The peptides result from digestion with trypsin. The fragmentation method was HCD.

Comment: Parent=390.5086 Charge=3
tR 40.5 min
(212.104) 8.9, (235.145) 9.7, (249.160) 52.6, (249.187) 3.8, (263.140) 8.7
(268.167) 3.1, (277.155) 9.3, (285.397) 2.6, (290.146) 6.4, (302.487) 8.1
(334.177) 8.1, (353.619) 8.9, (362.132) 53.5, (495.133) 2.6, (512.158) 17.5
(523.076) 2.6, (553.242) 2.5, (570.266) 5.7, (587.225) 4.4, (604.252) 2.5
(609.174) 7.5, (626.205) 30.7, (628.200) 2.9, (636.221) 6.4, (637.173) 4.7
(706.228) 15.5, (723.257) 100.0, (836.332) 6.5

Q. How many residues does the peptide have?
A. Length: 9 residues.

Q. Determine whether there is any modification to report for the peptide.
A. Yes, modified as follows: cysteinylation on C7.

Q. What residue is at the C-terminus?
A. Arginine (R)

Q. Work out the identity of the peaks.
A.
ion	m/z
y2	290.15
y3	512.16
y4	626.21
y5	723.26
y5^2	362.13
y6	836.33
b3	334.18
y3-NH3	495.13
y4-NH3	609.17
y5-NH3	706.23
y5-NH3^2	353.62
internal PN	212.10
internal VY-CO	235.15
internal YL-CO	249.16
internal VY	263.14
internal YL	277.16

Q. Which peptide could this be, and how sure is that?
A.
1. AVYLPNC[Cysteinyl]DR - 90%

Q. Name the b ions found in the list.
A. b3.

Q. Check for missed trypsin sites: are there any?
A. Count: 0.